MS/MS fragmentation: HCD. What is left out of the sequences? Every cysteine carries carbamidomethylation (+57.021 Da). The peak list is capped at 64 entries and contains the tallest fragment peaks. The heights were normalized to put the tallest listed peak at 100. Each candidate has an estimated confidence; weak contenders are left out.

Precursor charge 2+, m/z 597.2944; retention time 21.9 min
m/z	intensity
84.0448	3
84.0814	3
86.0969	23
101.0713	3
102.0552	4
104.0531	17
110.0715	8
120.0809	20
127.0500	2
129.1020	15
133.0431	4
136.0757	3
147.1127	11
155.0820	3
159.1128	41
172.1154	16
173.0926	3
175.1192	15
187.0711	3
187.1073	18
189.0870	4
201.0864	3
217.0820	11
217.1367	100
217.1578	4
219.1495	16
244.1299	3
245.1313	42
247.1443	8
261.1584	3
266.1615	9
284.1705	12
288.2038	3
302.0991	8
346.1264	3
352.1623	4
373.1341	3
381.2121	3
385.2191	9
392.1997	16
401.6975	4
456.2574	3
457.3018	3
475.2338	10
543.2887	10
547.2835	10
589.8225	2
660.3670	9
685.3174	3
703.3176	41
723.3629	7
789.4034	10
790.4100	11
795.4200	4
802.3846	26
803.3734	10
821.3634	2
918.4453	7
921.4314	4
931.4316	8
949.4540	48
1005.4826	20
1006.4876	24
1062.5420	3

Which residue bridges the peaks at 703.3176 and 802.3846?
The distance between the peaks is 99.0670, which fits the residue mass of valine (V), 99.0684.

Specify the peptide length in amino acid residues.
Length: 10 residues.

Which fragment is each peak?
imm(K-NH3) 84.0814 | imm(L/I) 86.0969 | imm(M) 104.0531 | imm(H) 110.0715 | imm(F) 120.0809 | y_1-H2O 129.1020 | imm(C(cam)) 133.0431 | y_1 147.1127 | int(AT-H2O) 155.0820 | int(AT) 173.0926 | a_2 217.1367 | int(FV-CO) 219.1495 | b_2 245.1313 | int(FV) 247.1443 | int(IF) 261.1584 | y_2-H2O 266.1615 | y_2 284.1705 | y_6 2+ 352.1623 | y_3 385.2191 | b_3 392.1997 | y_7 2+ 401.6975 | y_4 456.2574 | y_8 2+ 475.2338 | y_5 543.2887 | y_6 703.3176 | y_7 802.3846 | y_8 949.4540 | y_9 1062.5420

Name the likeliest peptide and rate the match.
MIFVCSATHK (prob. 99%)

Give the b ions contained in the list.
b2 and b3.